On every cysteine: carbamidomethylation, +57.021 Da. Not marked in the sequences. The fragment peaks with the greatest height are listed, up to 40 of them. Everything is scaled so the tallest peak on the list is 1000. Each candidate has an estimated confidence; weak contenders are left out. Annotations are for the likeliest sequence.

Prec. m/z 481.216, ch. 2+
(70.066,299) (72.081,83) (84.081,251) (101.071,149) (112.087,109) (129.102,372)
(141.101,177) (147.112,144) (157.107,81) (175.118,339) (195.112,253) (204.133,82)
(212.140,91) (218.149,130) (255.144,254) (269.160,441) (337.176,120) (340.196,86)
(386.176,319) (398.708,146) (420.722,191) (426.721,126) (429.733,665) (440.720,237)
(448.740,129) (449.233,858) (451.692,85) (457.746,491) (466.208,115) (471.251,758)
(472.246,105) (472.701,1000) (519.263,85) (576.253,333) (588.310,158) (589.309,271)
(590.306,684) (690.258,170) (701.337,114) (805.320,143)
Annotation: 70.07 = imm. P, 112.09 = imm. R-NH3, 157.11 = y1-H2O, 175.12 = y1, 255.14 = y2-NH3, 386.18 = b3, 472.70 = prec-NH3++, 576.25 = y5, 690.26 = b6, 805.32 = y7
Peptide candidates:
1. RNDGCSPR | 95%
Modified residues: only the fixed ones
Chemical formula: C35H60N16O14S
Monoisotopic mass: 960.4196 Da
Share of listed intensity explained: 29%
Backbone bonds with an ion: 4 of 7
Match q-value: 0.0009
Precursor neutral mass: 960.417 Da
Termini: one end was not made by the enzyme

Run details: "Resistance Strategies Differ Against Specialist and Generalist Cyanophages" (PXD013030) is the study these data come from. The sample: organism: Synechococcus; treatment: cyanophage infection. Cleaved with trypsin. Fragmentation: HCD; instrument: Q Exactive.